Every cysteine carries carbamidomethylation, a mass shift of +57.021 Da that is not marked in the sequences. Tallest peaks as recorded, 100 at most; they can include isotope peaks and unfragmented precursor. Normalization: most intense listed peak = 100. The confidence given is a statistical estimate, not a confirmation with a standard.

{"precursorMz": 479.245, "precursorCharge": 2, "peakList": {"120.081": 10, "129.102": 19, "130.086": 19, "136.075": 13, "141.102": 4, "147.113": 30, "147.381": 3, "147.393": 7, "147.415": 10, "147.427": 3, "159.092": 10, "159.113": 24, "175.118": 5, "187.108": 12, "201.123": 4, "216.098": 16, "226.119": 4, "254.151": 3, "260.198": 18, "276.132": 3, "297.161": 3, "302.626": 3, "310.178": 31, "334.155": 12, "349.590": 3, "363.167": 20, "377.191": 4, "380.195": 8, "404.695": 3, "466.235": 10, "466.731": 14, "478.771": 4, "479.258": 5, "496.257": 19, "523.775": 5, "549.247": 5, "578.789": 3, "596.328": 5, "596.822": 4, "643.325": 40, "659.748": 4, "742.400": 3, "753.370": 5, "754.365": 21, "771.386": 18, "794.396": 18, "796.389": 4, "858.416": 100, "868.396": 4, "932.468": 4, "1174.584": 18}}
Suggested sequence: VSQFWYK
Confidence: 99%
Mods: none; Chemical formula: C48H64N10O11; Explained intensity: 65%; Backbone bonds with an ion: 6 of 6; Measured neutral mass: 956.475 Da; Order not fixed by the main ion series: none
Fragment assignments:
mz,ion
858.416,y6+
643.325,y4+
310.178,y2+
147.113,y1+
159.113,a2+
363.167,internal-SQF
496.257,y3+
129.102,y1-H2O+
130.086,y1-NH3+
771.386,y5+
216.098,internal-SQ
136.075,immonium Y
187.108,b2+
334.155,internal-FW
159.092,immonium W
120.081,immonium F
549.247,internal-SQFW

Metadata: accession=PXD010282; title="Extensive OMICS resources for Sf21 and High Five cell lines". The study's record names Spodoptera frugiperda and Trichoplusia ni. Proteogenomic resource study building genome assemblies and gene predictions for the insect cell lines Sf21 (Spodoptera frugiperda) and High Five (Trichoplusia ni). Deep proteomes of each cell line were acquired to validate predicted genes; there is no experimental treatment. The sample: strain: High Five; material: cells; extract: tryptic peptides, high pH reversed-phase prefractionated; method: MaxQuant Andromeda peak list, HCD FTMS. Digestion enzyme: trypsin. These are deconvoluted peaks, so an ion of higher charge, the precursor included, can appear at its 1+ m/z.